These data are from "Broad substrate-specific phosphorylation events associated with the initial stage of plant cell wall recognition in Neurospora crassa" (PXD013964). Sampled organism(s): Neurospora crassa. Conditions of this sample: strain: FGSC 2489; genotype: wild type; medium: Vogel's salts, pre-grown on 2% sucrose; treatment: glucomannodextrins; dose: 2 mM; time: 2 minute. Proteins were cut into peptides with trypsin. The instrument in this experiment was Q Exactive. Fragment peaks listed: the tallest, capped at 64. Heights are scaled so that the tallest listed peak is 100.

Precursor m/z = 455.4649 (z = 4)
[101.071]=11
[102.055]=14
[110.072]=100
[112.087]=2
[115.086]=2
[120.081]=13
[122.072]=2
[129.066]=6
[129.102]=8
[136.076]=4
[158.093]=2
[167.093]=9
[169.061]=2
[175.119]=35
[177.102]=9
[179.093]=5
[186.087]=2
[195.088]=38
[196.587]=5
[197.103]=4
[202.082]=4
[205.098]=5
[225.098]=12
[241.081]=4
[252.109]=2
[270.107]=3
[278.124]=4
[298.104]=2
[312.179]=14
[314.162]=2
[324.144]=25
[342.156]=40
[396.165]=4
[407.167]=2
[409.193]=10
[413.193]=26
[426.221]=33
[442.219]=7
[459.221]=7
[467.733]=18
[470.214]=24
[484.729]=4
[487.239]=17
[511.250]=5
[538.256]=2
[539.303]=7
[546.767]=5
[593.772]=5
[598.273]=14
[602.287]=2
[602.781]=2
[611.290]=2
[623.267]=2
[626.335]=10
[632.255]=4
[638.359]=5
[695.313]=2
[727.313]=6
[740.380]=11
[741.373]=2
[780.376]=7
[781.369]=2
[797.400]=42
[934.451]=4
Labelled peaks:
- Q immonium, 101.071
- E immonium, 102.055
- H immonium, 110.072
- R-NH3 immonium, 112.087
- F immonium, 120.081
- internal AG, 129.066
- y1-NH3, 158.093
- a2, 167.093
- y1, 175.119
- internal GQ, 186.087
- b2, 195.088
- internal SH-CO, 197.103
- internal NS, 202.082
- y3-NH3++, 205.098
- internal SH, 225.098
- internal NH, 252.109
- y2, 312.179
- a3, 314.162
- b3-H2O, 324.144
- b3, 342.156
- internal SHGN, 396.165
- y3-NH3, 409.193
- b4, 413.193
- y3, 426.221
- a5, 442.219
- y8-NH3++, 459.221
- y8++, 467.733
- b5, 470.214
- y9++, 511.250
- y10-NH3++, 538.256
- y4, 539.303
- y10++, 546.767
- b6, 598.273
- y11-H2O++, 602.287
- y11-NH3++, 602.781
- y11++, 611.290
- y5, 626.335
- b13-NH3++, 632.255
- y13-NH3++, 695.313
- b7, 727.313
- y6, 740.380
- y7-NH3, 780.376
- y7, 797.400
- y8, 934.451
Match: HGFAGQEASHGNSLNHR, near certain, 99%
Modified residues: none; Formula: C75H111N29O25; Calculated monoisotopic mass: 1817.8306 Da; Precursor error: -0.1 ppm; Matched intensity: 87%; Cleavages seen: 15 of 16; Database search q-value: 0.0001; From protein: Large ribosomal subunit protein uL3m (mrpl9, Q1K8T6); Taxon: Neurospora crassa; Measured neutral mass: 1817.830 Da